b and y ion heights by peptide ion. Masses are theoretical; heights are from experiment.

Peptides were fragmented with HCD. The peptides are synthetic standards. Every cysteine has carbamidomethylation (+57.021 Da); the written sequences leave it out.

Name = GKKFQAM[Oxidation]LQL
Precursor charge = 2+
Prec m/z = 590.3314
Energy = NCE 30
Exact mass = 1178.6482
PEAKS
132.102 -> 120 y1, 186.124 -> 450 b2
260.160 -> 470 y2, 314.219 -> 140 b3
373.245 -> 160 y3, 404.213 -> 170 b7 2+
460.755 -> 360 b8 2+, 461.287 -> 210 b4
520.280 -> 80 y4, 524.784 -> 999 b9 2+
589.346 -> 300 b5, 591.317 -> 70 y5
660.383 -> 250 b6, 719.376 -> 80 y6
807.418 -> 370 b7, 866.444 -> 80 y7
920.502 -> 619 b8, 994.539 -> 260 y8
1048.561 -> 80 b9

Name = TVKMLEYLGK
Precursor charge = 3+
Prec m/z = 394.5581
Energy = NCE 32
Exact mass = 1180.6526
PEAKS
147.113 -> 330 y1, 159.113 -> 20 y3 2+
201.123 -> 130 b2, 204.134 -> 999 y2
240.644 -> 20 y4 2+, 317.218 -> 490 y3
329.218 -> 60 b3, 460.259 -> 220 b4
480.282 -> 340 y4, 491.276 -> 80 y8 2+
540.810 -> 10 y9 2+, 573.343 -> 80 b5
609.324 -> 140 y5, 702.385 -> 50 b6
722.408 -> 130 y6, 853.449 -> 170 y7
865.449 -> 10 b7

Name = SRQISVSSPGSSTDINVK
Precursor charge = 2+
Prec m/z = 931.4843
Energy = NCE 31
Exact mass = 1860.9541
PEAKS
147.113 -> 222 y1, 246.181 -> 278 y2
360.224 -> 444 y3, 473.308 -> 389 y4
485.283 -> 166 b4, 572.315 -> 111 b5
588.335 -> 111 y5, 671.383 -> 333 b6
695.334 -> 166 b14 2+, 758.416 -> 222 b7
776.415 -> 55 y7, 808.897 -> 55 b16 2+
845.448 -> 777 b8, 858.432 -> 166 b17 2+
999.522 -> 111 b10, 1017.521 -> 222 y10
1086.554 -> 111 b11, 1104.553 -> 55 y11
1173.586 -> 55 b12, 1191.585 -> 111 y12
1274.634 -> 55 b13, 1377.686 -> 55 y14
1389.661 -> 999 b14, 1502.745 -> 222 b15
1616.787 -> 222 b16, 1715.856 -> 111 b17

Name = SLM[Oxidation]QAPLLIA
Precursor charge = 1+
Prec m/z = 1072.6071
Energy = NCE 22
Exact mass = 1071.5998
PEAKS
476.217 -> 50 b4, 526.360 -> 809 y5
547.254 -> 509 b5, 597.397 -> 80 y6
644.307 -> 30 b6, 757.391 -> 170 b7
870.475 -> 869 b8, 872.491 -> 70 y8
983.559 -> 999 b9

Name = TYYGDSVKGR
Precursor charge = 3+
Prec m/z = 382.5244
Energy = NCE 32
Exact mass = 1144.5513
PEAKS
175.119 -> 163 y1, 230.156 -> 41 y4 2+
232.140 -> 326 y2, 265.118 -> 102 b2
273.672 -> 265 y5 2+, 331.185 -> 184 y6 2+
359.696 -> 734 y7 2+, 360.235 -> 550 y3
441.227 -> 612 y8 2+, 459.304 -> 265 y4
546.336 -> 652 y5, 661.363 -> 347 y6
718.384 -> 999 y7, 881.448 -> 102 y8

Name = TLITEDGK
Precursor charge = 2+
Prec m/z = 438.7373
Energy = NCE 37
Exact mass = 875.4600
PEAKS
147.113 -> 200 y1, 204.134 -> 999 y2
215.139 -> 709 b2, 319.161 -> 869 y3
448.204 -> 330 y4, 549.251 -> 849 y5
662.336 -> 649 y6, 775.420 -> 30 y7

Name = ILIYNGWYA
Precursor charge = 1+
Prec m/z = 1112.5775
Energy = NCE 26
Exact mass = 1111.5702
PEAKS
227.175 -> 999 b2, 253.118 -> 210 y2
340.259 -> 759 b3, 439.198 -> 170 y3
503.323 -> 210 b4, 617.366 -> 220 b5
674.387 -> 480 b6, 773.325 -> 350 y6
860.466 -> 619 b7, 886.409 -> 160 y7
1023.530 -> 440 b8